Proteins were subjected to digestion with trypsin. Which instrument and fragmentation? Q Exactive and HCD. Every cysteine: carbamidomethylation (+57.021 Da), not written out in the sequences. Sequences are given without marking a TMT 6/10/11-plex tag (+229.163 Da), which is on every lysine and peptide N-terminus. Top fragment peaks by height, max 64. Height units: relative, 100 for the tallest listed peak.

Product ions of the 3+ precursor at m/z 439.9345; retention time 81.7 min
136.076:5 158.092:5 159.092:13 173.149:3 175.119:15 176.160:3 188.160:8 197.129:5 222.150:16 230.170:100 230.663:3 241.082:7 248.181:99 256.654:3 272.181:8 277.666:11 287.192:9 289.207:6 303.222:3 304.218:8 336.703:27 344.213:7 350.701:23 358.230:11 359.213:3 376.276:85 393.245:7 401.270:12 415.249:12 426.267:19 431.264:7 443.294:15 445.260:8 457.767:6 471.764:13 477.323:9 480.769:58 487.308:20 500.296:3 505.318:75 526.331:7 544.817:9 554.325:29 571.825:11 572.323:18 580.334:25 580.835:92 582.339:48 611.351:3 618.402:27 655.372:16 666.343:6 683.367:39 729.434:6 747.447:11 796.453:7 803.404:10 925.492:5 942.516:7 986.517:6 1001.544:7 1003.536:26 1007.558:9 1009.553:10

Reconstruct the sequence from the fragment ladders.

Precursor at m/z 439.9345 and 3+, hence neutral mass 1316.782 Da.

y series, C-terminal residue first, counted from water plus a proton (19.018):
y1 376.276: +357.258 = K(+229.16)
y2 505.318: +129.042 = E
y3 618.402: +113.084 = L/I
y4 747.447: +129.045 = E
From the last y ion to the intact peptide (MH+): 570.34 = a gap, left open

b ladder (N-terminus first), start = proton (1.007):
b1 287.192: +286.185 = G with the terminal +229.16
b2 443.294: +156.102 = R
b? 942.516: +499.222 = a gap, left open
Going from the last b ion to the whole peptide (MH+ minus water): 357.26 = K(+229.16)

Given the precursor mass, the b ion at 443.294 and the y ion at 747.447 break bonds that are 128.06 apart: Q

Answer: the peptide is GRQELEK, with calculated mass 1316.782 Da. These steps cannot tell L from I.

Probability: 0.99
Peaks accounted for:
* 222.150 = b2(2+)
* 230.170 = intact tag
* 277.666 = b3-NH3(2+)
* 287.192 = b1
* 350.701 = b4(2+)
* 376.276 = y1
* 426.267 = b2-NH3
* 443.294 = b2
* 471.764 = b6(2+)
* 487.308 = y2-H2O
* 505.318 = y2
* 554.325 = b3-NH3
* 618.402 = y3
* 683.367 = b4-NH3
* 729.434 = y4-H2O
* 747.447 = y4
* 796.453 = b5-NH3
* 925.492 = b6-NH3
* 942.516 = b6